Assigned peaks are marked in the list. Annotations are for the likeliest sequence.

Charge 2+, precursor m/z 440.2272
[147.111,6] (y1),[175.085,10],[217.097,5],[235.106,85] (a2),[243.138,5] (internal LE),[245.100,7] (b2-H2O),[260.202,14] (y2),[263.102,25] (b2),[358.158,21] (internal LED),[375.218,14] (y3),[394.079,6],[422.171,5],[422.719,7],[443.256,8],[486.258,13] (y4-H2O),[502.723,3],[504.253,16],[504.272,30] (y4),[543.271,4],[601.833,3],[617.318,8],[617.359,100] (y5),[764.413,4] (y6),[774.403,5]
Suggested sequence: DFLEDLK
Conf.: 0.98
PTMs: none
Precursor error: +1.5 ppm
Bonds covered: 6 of 6
Protein match: Bifunctional DNA-directed RNA polymerase subunit beta-beta' (rpoBC, O25806)
Position in protein: 2852-2858
Organism: Helicobacter pylori
Precursor neutral mass: 878.440 Da
Residues the ladder does not order: none

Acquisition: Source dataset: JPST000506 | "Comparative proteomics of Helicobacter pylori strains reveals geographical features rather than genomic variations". Conditions of this sample: organism: Helicobacter pylori. Digestion was done with trypsin.